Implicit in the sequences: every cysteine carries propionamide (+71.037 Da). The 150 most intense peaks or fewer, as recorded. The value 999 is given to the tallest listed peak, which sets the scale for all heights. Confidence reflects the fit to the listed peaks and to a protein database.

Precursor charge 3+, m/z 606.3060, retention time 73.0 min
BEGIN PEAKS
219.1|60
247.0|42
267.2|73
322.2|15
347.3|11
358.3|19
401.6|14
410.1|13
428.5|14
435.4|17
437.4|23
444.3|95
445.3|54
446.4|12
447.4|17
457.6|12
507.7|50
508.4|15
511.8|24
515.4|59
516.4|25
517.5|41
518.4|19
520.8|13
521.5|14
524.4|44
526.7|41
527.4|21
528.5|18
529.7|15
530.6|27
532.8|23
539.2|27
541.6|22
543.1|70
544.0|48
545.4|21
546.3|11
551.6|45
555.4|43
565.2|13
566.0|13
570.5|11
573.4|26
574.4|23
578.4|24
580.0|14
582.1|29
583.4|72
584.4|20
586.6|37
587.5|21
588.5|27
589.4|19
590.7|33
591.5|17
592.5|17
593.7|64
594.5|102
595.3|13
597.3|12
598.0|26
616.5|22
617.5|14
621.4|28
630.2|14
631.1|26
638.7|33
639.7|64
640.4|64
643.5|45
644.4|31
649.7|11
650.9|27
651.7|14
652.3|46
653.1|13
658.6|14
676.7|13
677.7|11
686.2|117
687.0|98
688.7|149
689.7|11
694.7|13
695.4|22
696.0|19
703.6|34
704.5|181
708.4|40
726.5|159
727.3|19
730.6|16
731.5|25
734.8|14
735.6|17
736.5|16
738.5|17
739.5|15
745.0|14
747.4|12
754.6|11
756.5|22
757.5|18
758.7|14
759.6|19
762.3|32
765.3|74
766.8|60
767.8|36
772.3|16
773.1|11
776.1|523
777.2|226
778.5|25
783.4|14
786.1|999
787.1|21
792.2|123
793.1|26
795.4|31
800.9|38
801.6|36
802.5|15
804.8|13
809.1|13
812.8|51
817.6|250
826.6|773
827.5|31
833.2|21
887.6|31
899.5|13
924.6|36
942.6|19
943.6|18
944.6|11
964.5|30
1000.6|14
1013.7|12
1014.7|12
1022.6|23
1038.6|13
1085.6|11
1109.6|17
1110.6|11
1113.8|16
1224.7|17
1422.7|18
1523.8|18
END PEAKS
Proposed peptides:
1. DMYEIIKESDKVVTF (prob. 99%)
Molecular formula: C82H129N17O27S
Mass error: -0.2 ppm
Share of listed intensity explained: 48%
Bond coverage: 11 of 14
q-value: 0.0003
Stretches of unproven order: D1-M2, D10-V12
Fragment annotation:
  219.1 a2
  247.0 b2
  267.2 y2
  539.2 b4
  555.4 b9++
  583.4 y10++
  652.3 b5
  653.1 b5 M+1
  704.5 y12++
  708.4 y6
  726.5 b12++
  765.3 b6
  776.1 b13++
  786.1 y13++
  795.4 y7
  817.6 b14-H2O++
  826.6 b14++
  924.6 y8
  1022.6 b8

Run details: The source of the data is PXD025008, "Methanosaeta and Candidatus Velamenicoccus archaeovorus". Sample details: run type: fraction series; organism: Methanosaeta and Candidatus Velamenicoccus archaeovorus (enrichment culture); material: cells; medium: methanogenic medium with limonene as carbon source; extract: 10 000 S pellet (10kS cells); fraction: gel slice 10. Digested with trypsin. Instrument used: LTQ Orbitrap Velos. Fragmentation used: CID. The fragment scans are low resolution (about ±0.5 m/z).